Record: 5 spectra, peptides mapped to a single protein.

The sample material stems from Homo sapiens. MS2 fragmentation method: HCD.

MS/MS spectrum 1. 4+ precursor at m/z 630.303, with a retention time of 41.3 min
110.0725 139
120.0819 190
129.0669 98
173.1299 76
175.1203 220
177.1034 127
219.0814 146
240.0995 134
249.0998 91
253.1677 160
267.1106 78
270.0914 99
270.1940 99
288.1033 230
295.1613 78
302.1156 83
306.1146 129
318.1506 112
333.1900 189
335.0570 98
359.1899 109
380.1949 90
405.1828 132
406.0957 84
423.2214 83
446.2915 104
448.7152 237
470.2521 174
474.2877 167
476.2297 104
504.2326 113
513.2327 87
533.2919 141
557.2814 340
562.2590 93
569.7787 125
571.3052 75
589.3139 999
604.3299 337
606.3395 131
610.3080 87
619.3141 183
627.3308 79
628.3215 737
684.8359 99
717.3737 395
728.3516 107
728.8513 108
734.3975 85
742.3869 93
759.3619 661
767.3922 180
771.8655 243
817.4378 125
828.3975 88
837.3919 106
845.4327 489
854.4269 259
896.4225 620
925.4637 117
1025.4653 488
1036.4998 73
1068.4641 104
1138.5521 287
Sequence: LRGFDQQMSSMVIEHMASHGTR
P(correct): 0.99
Alternatives: nothing close
Interpreted peaks:
110.0725 139 imm H
120.0819 190 imm F
129.0669 98 ?
173.1299 76 ?
175.1203 220 y1
177.1034 127 ?
219.0814 146 int MS
240.0995 134 ?
249.0998 91 int EH-H2O
253.1677 160 b2-NH3
267.1106 78 int EH
270.0914 99 ?
270.1940 99 b2
288.1033 230 int MSS-H2O
295.1613 78 b5^2
302.1156 83 ?
306.1146 129 int MSS
318.1506 112 int SMV
333.1900 189 y3
335.0570 98 ?
359.1899 109 b6^2
380.1949 90 int IEH
405.1828 132 int SSMV
406.0957 84 ?
423.2214 83 b7^2
446.2915 104 a4
448.7152 237 y8^2
470.2521 174 y4
474.2877 167 b4
476.2297 104 int RGFD
504.2326 113 y9-H2O^2
513.2327 87 y9^2
533.2919 141 ?
557.2814 340 y5
562.2590 93 ?
569.7787 125 y10^2
571.3052 75 b5-H2O
589.3139 999 b5
604.3299 337 ?
606.3395 131 ?
610.3080 87 y6-H2O
619.3141 183 y11^2
627.3308 79 ?
628.3215 737 y6
684.8359 99 y12^2
717.3737 395 b6
728.3516 107 y13^2
728.8513 108 y13^2 M+1
734.3975 85 ?
742.3869 93 ?
759.3619 661 y7
767.3922 180 ?
771.8655 243 y14^2
817.4378 125 a7
828.3975 88 ?
837.3919 106 y15^2
845.4327 489 b7
854.4269 259 ?
896.4225 620 y8
925.4637 117 ?
1025.4653 488 y9
1036.4998 73 ?
1068.4641 104 ?
1138.5521 287 y10

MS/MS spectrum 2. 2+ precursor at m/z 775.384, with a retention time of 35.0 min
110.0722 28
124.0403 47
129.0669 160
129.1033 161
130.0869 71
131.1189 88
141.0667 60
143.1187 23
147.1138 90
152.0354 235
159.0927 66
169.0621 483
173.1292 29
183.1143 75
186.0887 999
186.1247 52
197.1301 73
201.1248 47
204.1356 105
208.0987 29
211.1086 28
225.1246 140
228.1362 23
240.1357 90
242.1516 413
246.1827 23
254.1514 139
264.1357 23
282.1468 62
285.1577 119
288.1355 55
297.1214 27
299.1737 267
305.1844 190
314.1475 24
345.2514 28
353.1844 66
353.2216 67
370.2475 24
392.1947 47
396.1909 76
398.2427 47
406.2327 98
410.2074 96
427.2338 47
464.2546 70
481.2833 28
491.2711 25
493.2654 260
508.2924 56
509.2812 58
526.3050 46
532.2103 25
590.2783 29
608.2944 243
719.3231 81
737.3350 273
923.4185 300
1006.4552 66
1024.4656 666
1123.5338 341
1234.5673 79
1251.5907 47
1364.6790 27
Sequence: GQLQVTWEDSTTGK
P(correct): 0.99
Alternatives: nothing close
Interpreted peaks:
110.0722 28 ?
124.0403 47 ?
129.0669 160 ?
129.1033 161 y1-H2O
130.0869 71 y1-NH3
131.1189 88 ?
141.0667 60 ?
143.1187 23 ?
147.1138 90 y1
152.0354 235 ?
159.0927 66 imm W
169.0621 483 b2-NH3
173.1292 29 int VT-CO
183.1143 75 int VT-H2O
186.0887 999 b2
186.1247 52 y2-H2O
197.1301 73 ?
201.1248 47 int VT
204.1356 105 y2
208.0987 29 ?
211.1086 28 ?
225.1246 140 ?
228.1362 23 int QV
240.1357 90 ?
242.1516 413 int QL
246.1827 23 ?
254.1514 139 ?
264.1357 23 ?
282.1468 62 b3-NH3
285.1577 119 ?
288.1355 55 int TW
297.1214 27 ?
299.1737 267 b3
305.1844 190 y3
314.1475 24 ?
345.2514 28 ?
353.1844 66 ?
353.2216 67 ?
370.2475 24 ?
392.1947 47 ?
396.1909 76 ?
398.2427 47 ?
406.2327 98 y4
410.2074 96 b4-NH3
427.2338 47 b4
464.2546 70 ?
481.2833 28 ?
491.2711 25 ?
493.2654 260 y5
508.2924 56 b5-H2O
509.2812 58 b5-NH3
526.3050 46 b5
532.2103 25 int TWED
590.2783 29 y6-H2O
608.2944 243 y6
719.3231 81 y7-H2O
737.3350 273 y7
923.4185 300 y8
1006.4552 66 y9-H2O
1024.4656 666 y9
1123.5338 341 y10
1234.5673 79 y11-NH3
1251.5907 47 y11
1364.6790 27 y12

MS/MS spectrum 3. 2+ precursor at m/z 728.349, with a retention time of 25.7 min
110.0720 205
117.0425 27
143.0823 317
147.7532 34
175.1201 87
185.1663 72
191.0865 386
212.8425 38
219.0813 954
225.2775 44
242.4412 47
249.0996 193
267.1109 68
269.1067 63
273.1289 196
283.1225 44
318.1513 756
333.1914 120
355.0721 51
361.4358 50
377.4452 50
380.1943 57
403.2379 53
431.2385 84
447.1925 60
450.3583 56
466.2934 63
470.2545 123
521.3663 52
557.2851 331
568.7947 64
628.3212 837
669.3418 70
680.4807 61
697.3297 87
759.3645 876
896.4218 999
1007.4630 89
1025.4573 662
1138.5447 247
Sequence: SMVIEHMASHGTR
P(correct): 0.99
Alternatives: nothing close
Interpreted peaks:
110.0720 205 imm H
117.0425 27 ?
143.0823 317 ?
147.7532 34 ?
175.1201 87 y1
185.1663 72 ?
191.0865 386 a2
212.8425 38 ?
219.0813 954 b2
225.2775 44 ?
242.4412 47 ?
249.0996 193 int EH-H2O
267.1109 68 int EH
269.1067 63 int HM
273.1289 196 ?
283.1225 44 ?
318.1513 756 b3
333.1914 120 y3
355.0721 51 ?
361.4358 50 ?
377.4452 50 ?
380.1943 57 int IEH
403.2379 53 a4
431.2385 84 b4
447.1925 60 ?
450.3583 56 ?
466.2934 63 ?
470.2545 123 y4
521.3663 52 ?
557.2851 331 y5
568.7947 64 ?
628.3212 837 y6
669.3418 70 a6
680.4807 61 ?
697.3297 87 b6
759.3645 876 y7
896.4218 999 y8
1007.4630 89 y9-H2O
1025.4573 662 y9
1138.5447 247 y10

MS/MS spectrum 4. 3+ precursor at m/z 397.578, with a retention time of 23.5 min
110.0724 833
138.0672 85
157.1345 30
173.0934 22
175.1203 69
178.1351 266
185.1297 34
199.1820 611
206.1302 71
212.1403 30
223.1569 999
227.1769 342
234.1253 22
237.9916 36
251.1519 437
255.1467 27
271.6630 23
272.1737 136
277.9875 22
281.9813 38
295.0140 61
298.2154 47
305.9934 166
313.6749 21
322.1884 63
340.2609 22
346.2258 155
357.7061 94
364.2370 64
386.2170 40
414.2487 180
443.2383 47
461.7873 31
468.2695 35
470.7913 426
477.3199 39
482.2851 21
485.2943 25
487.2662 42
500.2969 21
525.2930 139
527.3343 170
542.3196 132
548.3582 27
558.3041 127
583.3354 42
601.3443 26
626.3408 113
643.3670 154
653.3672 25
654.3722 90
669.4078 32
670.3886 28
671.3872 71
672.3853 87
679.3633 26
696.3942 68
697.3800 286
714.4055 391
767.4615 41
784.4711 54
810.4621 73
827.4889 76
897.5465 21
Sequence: HIIIATGGRPR
P(correct): 0.99
Alternatives: nothing close
Interpreted peaks:
110.0724 833 imm H
138.0672 85 ?
157.1345 30 int IA-CO
173.0934 22 int AT
175.1203 69 y1
178.1351 266 ?
185.1297 34 int IA
199.1820 611 int II-CO
206.1302 71 y3-NH3^2
212.1403 30 ?
223.1569 999 a2
227.1769 342 int II
234.1253 22 ?
237.9916 36 ?
251.1519 437 b2
255.1467 27 y2-NH3
271.6630 23 y5^2
272.1737 136 y2
277.9875 22 ?
281.9813 38 ?
295.0140 61 ?
298.2154 47 int IIA
305.9934 166 ?
313.6749 21 y6-NH3^2
322.1884 63 y6^2
340.2609 22 int III
346.2258 155 b3-H2O
357.7061 94 y7^2
364.2370 64 b3
386.2170 40 ?
414.2487 180 y8^2
443.2383 47 ?
461.7873 31 y9-H2O^2
468.2695 35 y4-NH3
470.7913 426 y9^2
477.3199 39 b4
482.2851 21 ?
485.2943 25 y4
487.2662 42 ?
500.2969 21 b10-NH3^2
525.2930 139 y5-NH3
527.3343 170 y10^2
542.3196 132 y5
548.3582 27 b5
558.3041 127 ?
583.3354 42 ?
601.3443 26 ?
626.3408 113 y6-NH3
643.3670 154 y6
653.3672 25 ?
654.3722 90 ?
669.4078 32 ?
670.3886 28 ?
671.3872 71 ?
672.3853 87 ?
679.3633 26 ?
696.3942 68 y7-H2O
697.3800 286 y7-NH3
714.4055 391 y7
767.4615 41 ?
784.4711 54 ?
810.4621 73 y8-NH3
827.4889 76 y8
897.5465 21 ?

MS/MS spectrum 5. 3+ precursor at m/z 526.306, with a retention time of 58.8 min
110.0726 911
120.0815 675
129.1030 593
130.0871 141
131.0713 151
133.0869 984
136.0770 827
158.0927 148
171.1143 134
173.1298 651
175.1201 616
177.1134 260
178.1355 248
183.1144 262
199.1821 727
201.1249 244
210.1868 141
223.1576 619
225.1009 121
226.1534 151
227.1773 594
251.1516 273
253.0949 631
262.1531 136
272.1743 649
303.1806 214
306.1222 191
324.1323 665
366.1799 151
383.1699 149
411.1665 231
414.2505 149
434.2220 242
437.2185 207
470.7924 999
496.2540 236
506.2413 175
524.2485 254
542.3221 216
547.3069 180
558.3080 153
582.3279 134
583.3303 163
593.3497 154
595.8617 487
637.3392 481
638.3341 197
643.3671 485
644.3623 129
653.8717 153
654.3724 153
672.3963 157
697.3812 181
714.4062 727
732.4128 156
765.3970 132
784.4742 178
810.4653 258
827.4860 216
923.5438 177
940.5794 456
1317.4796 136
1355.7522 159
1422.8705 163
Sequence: LSADHIIIATGGRPR
P(correct): 0.99
Alternatives: nothing close
Interpreted peaks:
110.0726 911 imm H
120.0815 675 ?
129.1030 593 ?
130.0871 141 ?
131.0713 151 ?
133.0869 984 ?
136.0770 827 ?
158.0927 148 y1-NH3
171.1143 134 ?
173.1298 651 a2
175.1201 616 y1
177.1134 260 ?
178.1355 248 ?
183.1144 262 b2-H2O
199.1821 727 int II-CO
201.1249 244 b2
210.1868 141 ?
223.1576 619 int HI-CO
225.1009 121 int DH-CO
226.1534 151 ?
227.1773 594 int II
251.1516 273 int HI
253.0949 631 int DH
262.1531 136 ?
272.1743 649 y2
303.1806 214 ?
306.1222 191 ?
324.1323 665 int ADH
366.1799 151 int DHI
383.1699 149 ?
411.1665 231 int SADH
414.2505 149 y8^2
434.2220 242 ?
437.2185 207 int ADHI
470.7924 999 y9^2
496.2540 236 a5
506.2413 175 b5-H2O
524.2485 254 b5
542.3221 216 y5
547.3069 180 ?
558.3080 153 ?
582.3279 134 ?
583.3303 163 ?
593.3497 154 ?
595.8617 487 y11^2
637.3392 481 b6
638.3341 197 ?
643.3671 485 y6
644.3623 129 b13-H2O^2
653.8717 153 ?
654.3724 153 ?
672.3963 157 ?
697.3812 181 y7-NH3
714.4062 727 y7
732.4128 156 y14^2
765.3970 132 ?
784.4742 178 ?
810.4653 258 y8-NH3
827.4860 216 y8
923.5438 177 y9-NH3
940.5794 456 y9
1317.4796 136 ?
1355.7522 159 ?
1422.8705 163 ?

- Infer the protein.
  Thioredoxin reductase 2, mitochondrial (TXNRD2, Q9NNW7).

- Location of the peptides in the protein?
  LSADHIIIATGGRPR (179-193), HIIIATGGRPR (183-193), LRGFDQQMSSMVIEHMASHGTR (253-274), SMVIEHMASHGTR (262-274), GQLQVTWEDSTTGK (290-303).

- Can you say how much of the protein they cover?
  51 out of 524 residues (10%).